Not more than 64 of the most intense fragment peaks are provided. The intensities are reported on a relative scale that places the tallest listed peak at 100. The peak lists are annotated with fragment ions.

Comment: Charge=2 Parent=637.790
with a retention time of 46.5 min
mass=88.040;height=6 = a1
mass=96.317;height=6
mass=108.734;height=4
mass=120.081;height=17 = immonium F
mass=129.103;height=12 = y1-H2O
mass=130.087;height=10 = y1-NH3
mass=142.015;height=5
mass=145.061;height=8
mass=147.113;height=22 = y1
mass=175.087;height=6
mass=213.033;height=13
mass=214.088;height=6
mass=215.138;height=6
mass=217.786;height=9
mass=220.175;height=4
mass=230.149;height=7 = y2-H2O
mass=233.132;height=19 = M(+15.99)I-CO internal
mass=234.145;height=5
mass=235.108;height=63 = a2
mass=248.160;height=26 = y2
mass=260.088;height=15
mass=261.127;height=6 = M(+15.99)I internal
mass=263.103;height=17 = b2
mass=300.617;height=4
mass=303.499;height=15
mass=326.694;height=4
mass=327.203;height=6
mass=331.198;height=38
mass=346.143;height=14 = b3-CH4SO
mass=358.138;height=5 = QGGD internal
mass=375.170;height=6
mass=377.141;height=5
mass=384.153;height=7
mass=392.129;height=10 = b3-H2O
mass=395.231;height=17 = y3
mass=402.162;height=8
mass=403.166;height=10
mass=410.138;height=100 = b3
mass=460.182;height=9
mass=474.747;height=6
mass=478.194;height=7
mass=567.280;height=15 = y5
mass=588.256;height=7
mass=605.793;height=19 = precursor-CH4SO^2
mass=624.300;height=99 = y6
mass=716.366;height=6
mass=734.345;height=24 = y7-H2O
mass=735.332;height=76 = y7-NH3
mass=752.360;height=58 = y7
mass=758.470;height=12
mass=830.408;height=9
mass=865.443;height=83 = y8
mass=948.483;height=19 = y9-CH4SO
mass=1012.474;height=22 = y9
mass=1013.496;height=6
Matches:
1) DFM(+15.99)IQGGDFTK, confident, 99%
Matched intensity: 75%; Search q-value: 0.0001; From protein: Peptidyl-prolyl cis-trans isomerase (Dmel\CG2852, Q9W227); Residues: 84-94; Taxon: Drosophila melanogaster; Precursor neutral mass: 1273.565 Da; Residues the ladder does not order: D1-F2, G7-D8

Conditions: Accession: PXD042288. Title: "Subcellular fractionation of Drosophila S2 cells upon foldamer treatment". Sample: Drosophila melanogaster. Recorded for this sample: material: cultured cells; medium: Schneider's Drosophila medium; time: 48 h. The proteins underwent trypsin digestion. Acquisition details: instrument Q Exactive HF, fragmentation HCD.